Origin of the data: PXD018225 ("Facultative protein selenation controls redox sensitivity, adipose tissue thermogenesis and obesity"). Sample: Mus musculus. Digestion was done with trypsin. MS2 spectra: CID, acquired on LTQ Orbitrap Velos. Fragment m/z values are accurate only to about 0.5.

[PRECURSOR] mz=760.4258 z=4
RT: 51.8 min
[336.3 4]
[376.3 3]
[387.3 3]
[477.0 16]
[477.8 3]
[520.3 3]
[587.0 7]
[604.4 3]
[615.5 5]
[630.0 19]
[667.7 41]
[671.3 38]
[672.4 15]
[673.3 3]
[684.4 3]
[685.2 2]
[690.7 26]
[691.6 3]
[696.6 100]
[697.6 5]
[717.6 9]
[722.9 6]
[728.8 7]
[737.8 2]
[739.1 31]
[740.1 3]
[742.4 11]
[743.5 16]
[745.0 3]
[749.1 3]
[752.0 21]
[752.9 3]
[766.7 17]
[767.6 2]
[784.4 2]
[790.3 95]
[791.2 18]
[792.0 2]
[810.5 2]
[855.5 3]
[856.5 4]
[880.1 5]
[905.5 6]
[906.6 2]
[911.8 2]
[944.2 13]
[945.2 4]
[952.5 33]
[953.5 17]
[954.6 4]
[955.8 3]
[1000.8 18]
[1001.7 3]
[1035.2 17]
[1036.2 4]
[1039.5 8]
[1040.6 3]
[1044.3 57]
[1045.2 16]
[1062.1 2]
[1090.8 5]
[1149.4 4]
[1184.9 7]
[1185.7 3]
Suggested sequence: (tmt)-K(tmt)ADGPRPSLDYVELSPLAPSSPQR
Confidence in the match: 90%
Formula: C129[13C]8H222N34[15N]2O41
Calculated mass: 3037.6602 Da
Precursor mass error: +4.6 ppm
Explained intensity: 65%
Bond coverage: 6 of 23
Precursor neutral mass: 3037.674 Da
Order not shown by the fragments: K1-E13, P19-R24
Annotated peaks:
y6	671.3
y7	742.4
y8	855.5
y9	952.5
y9^2	477.0
y10	1039.5
b13^2	944.2
b13^3	630.0
b14^2	1000.8
b14^3	667.7
b15^2	1044.3
b15^3	696.6
b17^3	766.7
b18^3	790.3
b15-18^2	1035.2
y6 iso1	672.4
y9 iso1	953.5
y10 iso1	1040.6